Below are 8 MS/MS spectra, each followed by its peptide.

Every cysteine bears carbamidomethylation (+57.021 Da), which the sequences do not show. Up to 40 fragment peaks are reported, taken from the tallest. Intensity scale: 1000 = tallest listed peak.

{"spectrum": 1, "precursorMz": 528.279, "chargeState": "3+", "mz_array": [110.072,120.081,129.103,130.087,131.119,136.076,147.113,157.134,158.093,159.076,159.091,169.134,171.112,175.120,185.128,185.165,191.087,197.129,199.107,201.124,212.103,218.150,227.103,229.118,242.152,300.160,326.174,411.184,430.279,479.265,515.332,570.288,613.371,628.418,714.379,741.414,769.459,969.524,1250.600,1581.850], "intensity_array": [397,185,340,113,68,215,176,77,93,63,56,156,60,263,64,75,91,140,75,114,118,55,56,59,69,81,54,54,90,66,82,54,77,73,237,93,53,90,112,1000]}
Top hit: LQSGDIDLALHCLK, probability 90%
Peaks accounted for: immonium H = 110.07; y1-H2O+ = 129.10; y1+ = 147.11; y1-NH3+ = 130.09; y6+ = 741.41; y8+ = 969.52; b2+ = 242.15

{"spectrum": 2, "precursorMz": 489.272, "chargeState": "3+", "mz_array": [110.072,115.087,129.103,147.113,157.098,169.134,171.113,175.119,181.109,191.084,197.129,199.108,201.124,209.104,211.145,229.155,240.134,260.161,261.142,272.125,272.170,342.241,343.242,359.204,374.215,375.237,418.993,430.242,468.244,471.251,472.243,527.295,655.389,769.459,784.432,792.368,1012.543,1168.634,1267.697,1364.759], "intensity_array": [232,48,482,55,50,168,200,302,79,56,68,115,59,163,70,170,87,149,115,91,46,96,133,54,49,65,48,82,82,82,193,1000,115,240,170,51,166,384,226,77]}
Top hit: TPVGVDIEKPASPR, probability 99%
Peaks accounted for: y5+ = 527.30; VG-CO internal = 129.10; y11+ = 1168.63; y1+ = 175.12; y12+ = 1267.70; a2+ = 171.11; y7+ = 784.43; PV-CO internal = 169.13; y9+ = 1012.54; y6+ = 655.39; b2+ = 199.11; GVD internal = 272.13; y4+ = 430.24; PVGVD internal = 468.24; y13+ = 1364.76; PV internal = 197.13; y3+ = 359.20; VG internal = 157.10; y2+ = 272.17

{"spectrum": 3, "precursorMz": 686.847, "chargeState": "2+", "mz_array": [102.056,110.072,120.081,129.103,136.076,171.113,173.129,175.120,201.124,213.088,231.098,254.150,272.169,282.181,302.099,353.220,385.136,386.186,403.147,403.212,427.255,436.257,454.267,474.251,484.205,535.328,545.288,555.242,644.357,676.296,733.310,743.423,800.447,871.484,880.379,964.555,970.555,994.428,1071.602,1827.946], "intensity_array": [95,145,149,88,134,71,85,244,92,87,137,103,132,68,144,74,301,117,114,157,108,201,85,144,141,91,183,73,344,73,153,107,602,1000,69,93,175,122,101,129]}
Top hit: DGETVAGVVAAPMR, probability 99%
Peaks accounted for: y9+ = 871.48; y8+ = 800.45; y6+ = 644.36; b4-H2O+ = 385.14; y1+ = 175.12; y5+ = 545.29; y10+ = 970.56; y3+ = 403.21; y4+ = 474.25; b3+ = 302.10; b5-H2O+ = 484.21; ET internal = 231.10; y3-NH3+ = 386.19; b4+ = 403.15; y7+ = 743.42; y11+ = 1071.60; immonium E = 102.06; TV internal = 201.12; ET-H2O internal = 213.09; TV-CO internal = 173.13; b6-H2O+ = 555.24; VA internal = 171.11

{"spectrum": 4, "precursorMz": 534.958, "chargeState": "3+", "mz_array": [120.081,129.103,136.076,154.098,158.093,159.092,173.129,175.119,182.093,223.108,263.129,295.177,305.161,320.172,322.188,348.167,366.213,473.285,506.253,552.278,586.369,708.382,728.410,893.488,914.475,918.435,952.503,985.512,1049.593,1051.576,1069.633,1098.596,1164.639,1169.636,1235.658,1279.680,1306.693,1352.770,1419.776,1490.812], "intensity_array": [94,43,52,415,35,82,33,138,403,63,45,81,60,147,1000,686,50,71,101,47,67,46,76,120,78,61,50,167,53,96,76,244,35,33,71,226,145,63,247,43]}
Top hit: SYERPLDGVINALR, probability 90%
Peaks accounted for: y1+ = 175.12; y4+ = 473.29; y5+ = 586.37; y12+ = 1352.77; a2+ = 223.11; b8+ = 918.44; immonium Y = 136.08; y1-NH3+ = 158.09

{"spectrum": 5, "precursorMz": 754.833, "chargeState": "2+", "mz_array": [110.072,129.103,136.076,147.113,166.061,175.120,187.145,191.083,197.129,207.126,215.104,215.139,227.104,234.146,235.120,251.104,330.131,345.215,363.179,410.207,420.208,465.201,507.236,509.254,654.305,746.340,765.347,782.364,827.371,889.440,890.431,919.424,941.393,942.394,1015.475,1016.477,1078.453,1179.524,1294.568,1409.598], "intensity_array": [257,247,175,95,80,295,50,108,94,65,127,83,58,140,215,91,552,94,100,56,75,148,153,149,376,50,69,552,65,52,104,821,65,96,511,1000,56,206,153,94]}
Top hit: VDDYPHQFSGGMR, probability 99%
Peaks accounted for: y9+ = 1016.48; y8+ = 919.42; b3+ = 330.13; y7+ = 782.36; y6+ = 654.31; y1+ = 175.12; immonium H = 110.07; PH internal = 235.12; immonium Y = 136.08; y5+ = 507.24; y11+ = 1294.57; b2+ = 215.10; y3+ = 363.18; y12+ = 1409.60; y4+ = 420.21; PH-CO internal = 207.13

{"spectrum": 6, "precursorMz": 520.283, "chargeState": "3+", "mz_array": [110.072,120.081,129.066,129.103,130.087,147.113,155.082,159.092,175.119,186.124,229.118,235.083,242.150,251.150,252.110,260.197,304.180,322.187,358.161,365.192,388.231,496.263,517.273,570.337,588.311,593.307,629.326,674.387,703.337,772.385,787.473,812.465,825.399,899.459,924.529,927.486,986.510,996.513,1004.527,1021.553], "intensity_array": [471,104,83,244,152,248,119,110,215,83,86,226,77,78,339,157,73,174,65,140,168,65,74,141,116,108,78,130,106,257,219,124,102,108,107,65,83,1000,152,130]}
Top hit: GAIAIHPPVDAEGVGR, probability 99%
Peaks accounted for: y10+ = 996.51; immonium H = 110.07; y1+ = 175.12; AIH internal = 322.19; y4+ = 388.23; y6+ = 588.31; y9+ = 899.46; y7+ = 703.34; b2+ = 129.07; b3+ = 242.15; y5+ = 517.27

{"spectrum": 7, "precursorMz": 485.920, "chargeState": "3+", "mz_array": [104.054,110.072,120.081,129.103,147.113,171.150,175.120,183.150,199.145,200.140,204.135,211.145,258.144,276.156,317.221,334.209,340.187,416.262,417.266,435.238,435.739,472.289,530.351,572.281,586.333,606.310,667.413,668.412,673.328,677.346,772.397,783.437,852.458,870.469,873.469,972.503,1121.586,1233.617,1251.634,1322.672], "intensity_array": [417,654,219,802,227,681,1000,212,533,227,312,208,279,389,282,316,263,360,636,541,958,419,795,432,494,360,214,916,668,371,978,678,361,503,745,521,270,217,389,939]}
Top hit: NGPDAKPVASSDIGK, probability 90%
Peaks accounted for: y1-H2O+ = 129.10; y9+ = 873.47; y7+ = 677.35; y6+ = 606.31; y2+ = 204.14; y3+ = 317.22; y1+ = 147.11

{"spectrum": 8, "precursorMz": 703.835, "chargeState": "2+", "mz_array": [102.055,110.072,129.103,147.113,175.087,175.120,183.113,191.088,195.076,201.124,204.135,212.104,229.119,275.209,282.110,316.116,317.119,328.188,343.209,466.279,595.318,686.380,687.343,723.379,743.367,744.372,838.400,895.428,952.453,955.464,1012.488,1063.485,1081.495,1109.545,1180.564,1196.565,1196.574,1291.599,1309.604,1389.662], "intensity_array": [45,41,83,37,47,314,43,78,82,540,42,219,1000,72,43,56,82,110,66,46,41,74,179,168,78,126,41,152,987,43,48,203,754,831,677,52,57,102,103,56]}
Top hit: NPSPGPNPSSEPAR, probability 90%
Peaks accounted for: y1+ = 175.12; b2+ = 212.10; b2-NH3+ = 195.08; y7+ = 743.37; y3+ = 343.21; immonium E = 102.06; b3-NH3+ = 282.11

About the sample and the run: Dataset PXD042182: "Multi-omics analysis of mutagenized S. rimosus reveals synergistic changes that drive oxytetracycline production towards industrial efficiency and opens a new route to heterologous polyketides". Organism of origin: Streptomyces rimosus subsp. rimosus. Peptides were produced with trypsin as the protease. Instrument for these spectra: Q Exactive HF. Fragments with a clear isotope pattern were recalculated as singly charged ions.